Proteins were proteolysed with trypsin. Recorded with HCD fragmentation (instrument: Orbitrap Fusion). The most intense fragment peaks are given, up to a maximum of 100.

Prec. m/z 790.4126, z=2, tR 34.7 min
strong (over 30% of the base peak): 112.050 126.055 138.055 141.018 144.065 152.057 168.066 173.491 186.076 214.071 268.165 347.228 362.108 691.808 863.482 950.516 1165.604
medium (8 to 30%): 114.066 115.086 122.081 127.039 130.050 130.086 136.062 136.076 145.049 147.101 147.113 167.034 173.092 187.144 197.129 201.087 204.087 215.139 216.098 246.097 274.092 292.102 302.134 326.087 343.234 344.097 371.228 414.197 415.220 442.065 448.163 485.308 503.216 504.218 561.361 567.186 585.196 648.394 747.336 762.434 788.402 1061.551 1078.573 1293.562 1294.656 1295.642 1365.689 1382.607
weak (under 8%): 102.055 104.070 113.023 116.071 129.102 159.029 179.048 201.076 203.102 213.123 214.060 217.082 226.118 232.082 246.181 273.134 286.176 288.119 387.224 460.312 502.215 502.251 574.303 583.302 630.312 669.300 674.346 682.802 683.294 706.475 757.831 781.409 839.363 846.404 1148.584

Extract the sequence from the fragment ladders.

Converting the precursor at m/z 790.4126 (2+) to neutral mass gives 1578.811 Da.

y-ion series, C-terminus onward, starting at 19.018 (water plus a proton):
y1 147.113: +128.095 = K
y2 246.181: +99.068 = V
y3 347.228: +101.047 = T
y4 460.312: +113.084 = L/I
y5 561.361: +101.049 = T
y6 648.394: +87.033 = S
y7 762.434: +114.040 = N
y8 863.482: +101.048 = T
y9 950.516: +87.034 = S
y10 1078.573: +128.057 = Q
y11 1165.604: +87.031 = S
y12 1294.656: +129.052 = E
y13 1365.689: +71.033 = A
Last y ion to whole peptide (MH+): 214.13 = a gap, perhaps L/I + T

b ions in order from the N-terminus, measured from a proton (1.007):
b2 215.139: +214.132 = a gap, perhaps L/I + T
b3 286.176: +71.037 = A
b4 415.220: +129.044 = E
b5 502.251: +87.031 = S
b6 630.312: +128.061 = Q

From these steps alone: [gap 214.132]AESQSTNSTLTVK. Each L may be isoleucine.

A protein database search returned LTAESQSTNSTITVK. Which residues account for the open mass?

- LT: calculated 214.132, observed 214.132
Whole peptide: calculated 1578.810 Da, measured 1578.811.

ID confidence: high, 99%
Peak identities: {"imm. E": 102.055, "y1-H2O": 129.102, "y1-NH3": 130.086, "y1": 147.113, "a2": 187.144, "b2-H2O": 197.129, "b2": 215.139, "y2": 246.181, "b3-H2O": 268.165, "b3": 286.176, "AES internal": 288.119, "TAE internal": 302.134, "y3": 347.228, "a4": 387.224, "b4": 415.220, "y4": 460.312, "b5": 502.251, "y5": 561.361, "y11-H2O 2+": 574.303, "y11 2+": 583.302, "b6": 630.312, "y6": 648.394, "y13-H2O 2+": 674.346, "y7": 762.434, "prec-H2O 2+": 781.409, "y8": 863.482, "y9": 950.516, "y10-NH3": 1061.551, "y10": 1078.573, "y11-NH3": 1148.584, "y11": 1165.604, "y12": 1294.656, "y13": 1365.689}